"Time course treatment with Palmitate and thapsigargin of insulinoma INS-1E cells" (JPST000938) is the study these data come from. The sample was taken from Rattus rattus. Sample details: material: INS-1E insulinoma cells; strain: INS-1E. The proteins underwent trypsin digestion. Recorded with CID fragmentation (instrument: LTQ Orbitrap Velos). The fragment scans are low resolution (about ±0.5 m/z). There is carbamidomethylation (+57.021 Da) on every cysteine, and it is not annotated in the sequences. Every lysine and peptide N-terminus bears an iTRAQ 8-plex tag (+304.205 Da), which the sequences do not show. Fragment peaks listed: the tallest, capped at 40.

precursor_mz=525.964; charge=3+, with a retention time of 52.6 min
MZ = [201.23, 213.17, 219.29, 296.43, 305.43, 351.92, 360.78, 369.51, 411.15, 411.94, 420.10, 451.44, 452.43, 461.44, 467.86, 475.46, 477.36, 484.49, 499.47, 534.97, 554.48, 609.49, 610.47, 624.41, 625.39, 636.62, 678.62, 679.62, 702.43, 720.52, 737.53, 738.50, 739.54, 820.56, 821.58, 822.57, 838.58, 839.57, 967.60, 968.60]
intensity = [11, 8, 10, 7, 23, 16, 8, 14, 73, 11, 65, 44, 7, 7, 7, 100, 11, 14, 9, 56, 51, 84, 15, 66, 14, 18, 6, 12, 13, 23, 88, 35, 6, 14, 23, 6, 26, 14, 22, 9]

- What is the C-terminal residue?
  Lysine, K.

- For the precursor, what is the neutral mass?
  Using (m/z − 1.00728) × 3, the mass is 1574.870 Da.

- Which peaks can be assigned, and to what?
  451.44,y1
609.49,y3
305.43,y3 2+
477.36,b2
624.41,b3
737.53,b4
369.51,b4 2+
838.58,b5
967.60,b6
484.49,b6 2+
534.97,b7 2+
720.52,y4-H2O
821.58,y5-H2O
467.86,y6-H2O 2+
820.56,b5-H2O
475.46,b6-H2O 2+
554.48,b8-H2O 2+
420.10,b5 2+ or y5 2+
452.43,y1 13C
610.47,y3 13C
625.39,b3 13C
968.60,b6 13C

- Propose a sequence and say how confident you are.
  DGFLTETGK
Match confidence: secure, 99%